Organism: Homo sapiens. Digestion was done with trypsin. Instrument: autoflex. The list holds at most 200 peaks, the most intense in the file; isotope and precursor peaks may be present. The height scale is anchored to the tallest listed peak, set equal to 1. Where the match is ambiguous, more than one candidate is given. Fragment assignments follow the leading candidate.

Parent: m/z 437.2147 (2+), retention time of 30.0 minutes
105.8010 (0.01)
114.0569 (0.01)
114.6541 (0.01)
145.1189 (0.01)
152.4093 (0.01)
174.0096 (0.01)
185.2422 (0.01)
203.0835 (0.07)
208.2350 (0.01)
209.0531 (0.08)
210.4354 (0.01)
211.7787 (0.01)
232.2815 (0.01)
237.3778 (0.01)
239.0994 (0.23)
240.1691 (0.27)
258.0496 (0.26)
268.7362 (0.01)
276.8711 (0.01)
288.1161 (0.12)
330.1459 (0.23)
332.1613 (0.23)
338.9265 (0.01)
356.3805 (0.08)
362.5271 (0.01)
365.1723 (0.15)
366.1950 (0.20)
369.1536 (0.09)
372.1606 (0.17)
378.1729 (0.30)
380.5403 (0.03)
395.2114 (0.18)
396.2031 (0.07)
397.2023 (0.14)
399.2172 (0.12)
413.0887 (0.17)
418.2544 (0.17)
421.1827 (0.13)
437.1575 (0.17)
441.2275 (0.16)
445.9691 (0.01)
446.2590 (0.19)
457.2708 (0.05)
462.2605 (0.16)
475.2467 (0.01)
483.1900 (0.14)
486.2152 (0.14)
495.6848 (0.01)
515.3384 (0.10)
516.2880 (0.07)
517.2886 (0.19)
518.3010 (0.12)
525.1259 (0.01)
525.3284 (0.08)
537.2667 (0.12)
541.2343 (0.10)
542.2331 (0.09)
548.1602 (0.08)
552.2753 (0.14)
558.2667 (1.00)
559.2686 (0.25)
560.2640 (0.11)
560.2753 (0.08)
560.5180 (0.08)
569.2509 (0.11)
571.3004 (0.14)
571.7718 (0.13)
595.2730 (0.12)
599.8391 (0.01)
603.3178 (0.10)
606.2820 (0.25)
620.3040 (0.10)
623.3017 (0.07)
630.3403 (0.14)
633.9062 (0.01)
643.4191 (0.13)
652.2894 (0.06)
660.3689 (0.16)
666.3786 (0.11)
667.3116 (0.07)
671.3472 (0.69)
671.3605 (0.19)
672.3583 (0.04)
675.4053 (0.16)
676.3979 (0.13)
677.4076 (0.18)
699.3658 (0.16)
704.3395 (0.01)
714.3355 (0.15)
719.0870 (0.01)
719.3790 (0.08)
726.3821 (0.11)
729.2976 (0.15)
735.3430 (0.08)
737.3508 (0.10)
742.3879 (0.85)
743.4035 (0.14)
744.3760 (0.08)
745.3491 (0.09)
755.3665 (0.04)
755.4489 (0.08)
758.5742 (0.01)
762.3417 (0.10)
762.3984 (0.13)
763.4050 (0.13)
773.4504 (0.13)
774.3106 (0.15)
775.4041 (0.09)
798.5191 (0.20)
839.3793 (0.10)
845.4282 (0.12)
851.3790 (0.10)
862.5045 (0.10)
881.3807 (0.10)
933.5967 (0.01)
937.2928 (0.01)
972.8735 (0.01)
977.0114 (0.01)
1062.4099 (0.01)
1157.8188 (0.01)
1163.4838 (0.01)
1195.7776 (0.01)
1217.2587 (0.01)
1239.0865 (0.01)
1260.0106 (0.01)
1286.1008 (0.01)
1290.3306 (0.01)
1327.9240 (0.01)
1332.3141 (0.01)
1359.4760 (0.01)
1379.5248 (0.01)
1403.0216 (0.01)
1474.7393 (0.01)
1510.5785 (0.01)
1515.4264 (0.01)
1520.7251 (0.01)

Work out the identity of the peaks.
395.21: y3, 558.27: y4, 671.35: y5, 742.39: y6, 203.08: b2, 378.17: y3-NH3, 541.23: y4-NH3, 559.27: y4 13C, 560.28: y4 13C2

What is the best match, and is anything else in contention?
MAIYGYR
Probability: 90%

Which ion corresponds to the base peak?
The ion y4 accounts for m/z 558.2667: the last 4 residues (YGYR), charge 1+.

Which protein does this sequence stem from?
ATP-binding cassette sub-family C member 3 (ABCC3, O15438), residues 226 to 232.

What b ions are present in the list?
b2.

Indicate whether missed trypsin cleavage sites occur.
Missed sites: 0.